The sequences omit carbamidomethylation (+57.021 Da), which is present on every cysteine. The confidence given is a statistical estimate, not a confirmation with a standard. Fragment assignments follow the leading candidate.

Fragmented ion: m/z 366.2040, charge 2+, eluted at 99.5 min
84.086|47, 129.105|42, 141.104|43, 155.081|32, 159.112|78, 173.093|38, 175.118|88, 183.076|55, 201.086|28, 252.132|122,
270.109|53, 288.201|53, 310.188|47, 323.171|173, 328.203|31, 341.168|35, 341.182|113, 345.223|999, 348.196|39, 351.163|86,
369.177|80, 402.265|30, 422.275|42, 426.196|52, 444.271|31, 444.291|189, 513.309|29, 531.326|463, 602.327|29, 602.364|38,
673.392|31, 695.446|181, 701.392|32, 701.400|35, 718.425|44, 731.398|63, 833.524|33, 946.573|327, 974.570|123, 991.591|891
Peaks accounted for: 175.118 is y1, 288.201 is y2, 345.223 is y3, 444.291 is y4, 531.326 is y5, 602.364 is y6, 201.086 is b2, 513.309 is y5-H2O, 183.076 is b2-H2O, 270.109 is b3-H2O, 369.177 is b4-H2O, 426.196 is b5-H2O, 173.093 is a2, 731.398 is precursor
Possible sequences:
1. EASVGLR (99%)
Mods: none | Theoretical neutral mass: 730.3974 Da | Bonds covered: 6 of 6 | From protein: Valine--tRNA ligase (valS, P56000) | Precursor neutral mass: 730.393 Da | Stretches of unproven order: none

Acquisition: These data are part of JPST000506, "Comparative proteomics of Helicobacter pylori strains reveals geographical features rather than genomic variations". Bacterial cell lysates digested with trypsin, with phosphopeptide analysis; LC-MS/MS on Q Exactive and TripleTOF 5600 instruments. Experimental condition: organism: Helicobacter pylori. Digestion of the proteins employed trypsin.